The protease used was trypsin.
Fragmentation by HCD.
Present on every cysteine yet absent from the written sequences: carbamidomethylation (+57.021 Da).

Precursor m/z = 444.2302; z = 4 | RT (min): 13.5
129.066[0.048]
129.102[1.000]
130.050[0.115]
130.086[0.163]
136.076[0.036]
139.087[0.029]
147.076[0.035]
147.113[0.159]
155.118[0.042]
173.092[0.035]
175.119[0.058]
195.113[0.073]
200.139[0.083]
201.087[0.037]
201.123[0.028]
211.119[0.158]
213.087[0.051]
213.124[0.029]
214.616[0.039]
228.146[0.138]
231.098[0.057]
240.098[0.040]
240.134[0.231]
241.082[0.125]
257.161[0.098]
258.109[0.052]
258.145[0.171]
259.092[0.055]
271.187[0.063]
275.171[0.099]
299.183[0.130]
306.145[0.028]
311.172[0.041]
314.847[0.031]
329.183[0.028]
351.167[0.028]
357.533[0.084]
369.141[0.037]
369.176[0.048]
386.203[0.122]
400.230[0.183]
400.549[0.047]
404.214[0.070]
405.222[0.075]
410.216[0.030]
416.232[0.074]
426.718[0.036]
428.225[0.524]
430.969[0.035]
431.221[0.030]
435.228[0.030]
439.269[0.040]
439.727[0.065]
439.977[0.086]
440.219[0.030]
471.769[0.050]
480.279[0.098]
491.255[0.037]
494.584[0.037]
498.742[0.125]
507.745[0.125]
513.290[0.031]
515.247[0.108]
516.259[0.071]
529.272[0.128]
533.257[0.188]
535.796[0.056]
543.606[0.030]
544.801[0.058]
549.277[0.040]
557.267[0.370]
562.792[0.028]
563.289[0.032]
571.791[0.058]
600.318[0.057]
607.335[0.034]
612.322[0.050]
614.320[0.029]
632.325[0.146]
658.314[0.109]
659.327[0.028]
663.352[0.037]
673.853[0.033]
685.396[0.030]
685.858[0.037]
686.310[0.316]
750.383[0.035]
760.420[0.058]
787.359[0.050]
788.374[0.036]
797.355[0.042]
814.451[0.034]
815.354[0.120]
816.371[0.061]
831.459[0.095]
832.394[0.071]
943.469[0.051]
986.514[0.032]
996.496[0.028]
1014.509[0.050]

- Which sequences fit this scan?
  ARAEEEEKAKVEEQK, 99%

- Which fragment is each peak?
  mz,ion
129.102,y_1-H2O
130.086,y_1-NH3
147.113,y_1
173.092,internal-AE-CO
200.139,internal-KA
201.087,internal-AE
211.119,b_2-NH3
214.616,b_4²⁺
228.146,b_2
231.098,internal-EE-CO
240.098,internal-EQ-H2O
241.082,internal-EE-H2O
257.161,y_2-H2O
258.109,internal-EQ
258.145,y_2-NH3
259.092,internal-EE
271.187,a_3
275.171,y_2
299.183,b_3
311.172,internal-EKA-H2O
329.183,internal-EKA
386.203,y_3-H2O
400.230,a_4
404.214,y_3
410.216,b_4-H2O
416.232,y_7²⁺
428.225,b_4
439.727,p-H2O⁴⁺
439.977,p-NH3⁴⁺
471.769,y_8-NH3²⁺
480.279,y_8²⁺
498.742,b_9-H2O²⁺
507.745,b_9²⁺
515.247,y_4-H2O
516.259,y_13³⁺
529.272,a_5
533.257,y_4
535.796,y_9-H2O²⁺
544.801,y_9²⁺
557.267,b_5
562.792,b_10-H2O²⁺
563.289,b_10-H2O²⁺ M+1
571.791,b_10²⁺
600.318,y_10-H2O²⁺
612.322,b_11-H2O²⁺
614.320,y_5-H2O
632.325,y_5
658.314,a_6
686.310,b_6
760.420,y_6
787.359,a_7
815.354,b_7
831.459,y_7

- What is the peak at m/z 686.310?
  For m/z 686.310, the assignment is b_6: the first 6 residues (ARAEEE), charge 1+.